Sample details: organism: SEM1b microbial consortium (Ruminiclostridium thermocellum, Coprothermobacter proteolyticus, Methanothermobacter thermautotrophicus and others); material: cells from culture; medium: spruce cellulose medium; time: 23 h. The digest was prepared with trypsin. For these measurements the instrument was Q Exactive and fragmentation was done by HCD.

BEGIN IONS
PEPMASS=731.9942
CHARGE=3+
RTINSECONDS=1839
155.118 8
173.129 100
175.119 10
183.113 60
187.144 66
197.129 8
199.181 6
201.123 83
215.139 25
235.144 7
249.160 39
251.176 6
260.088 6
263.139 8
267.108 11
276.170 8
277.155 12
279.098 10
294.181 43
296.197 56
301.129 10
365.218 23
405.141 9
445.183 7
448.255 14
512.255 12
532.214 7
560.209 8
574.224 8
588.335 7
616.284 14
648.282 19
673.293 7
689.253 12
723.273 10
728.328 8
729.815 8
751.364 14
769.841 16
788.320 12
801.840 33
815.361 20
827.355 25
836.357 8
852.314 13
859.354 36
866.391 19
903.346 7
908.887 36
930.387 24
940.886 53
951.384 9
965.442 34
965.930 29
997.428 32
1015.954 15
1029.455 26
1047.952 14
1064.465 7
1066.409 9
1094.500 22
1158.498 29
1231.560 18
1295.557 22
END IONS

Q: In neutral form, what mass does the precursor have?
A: Subtract 1.00728 from the m/z and multiply the result by 3: 2192.961 Da.

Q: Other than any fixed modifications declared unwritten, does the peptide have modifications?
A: Yes - oxidation on M16.

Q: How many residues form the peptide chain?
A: The peptide has 19 residues.

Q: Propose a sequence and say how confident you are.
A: VTLYDGSYHEVDSSEM[Oxidation]AFK, very strong, 99%

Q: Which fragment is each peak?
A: a2 = 173.129, y3(2+) = 183.113, internal TL-28 = 187.144, internal TL-18 = 197.129, b2 = 201.123, internal TL = 215.139, internal DGS = 260.088, internal HE = 267.108, y2-18 = 276.170, y2-17 = 277.155, internal YD = 279.098, y2 = 294.181, b3-18 = 296.197, internal YH = 301.129, y3 = 365.218, internal GSYH = 445.183, y4-64 = 448.255, y4 = 512.255, y11-64(2+) = 616.284, y11(2+) = 648.282, y6 = 728.328, y12(2+) = 729.815, y7-64 = 751.364, y14-64(2+) = 769.841, y14(2+) = 801.840, y7 = 815.361, y15-64(2+) = 827.355, y15(2+) = 859.354, y8-64 = 866.391, y16-64(2+) = 908.887, y8 = 930.387, y16(2+) = 940.886, y17(2+) = 997.428, y18-64(2+) = 1015.954, y9 = 1029.455, y18(2+) = 1047.952, y10-64 = 1094.500, y10 = 1158.498, y11-64 = 1231.560, y11 = 1295.557

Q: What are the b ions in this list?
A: b2.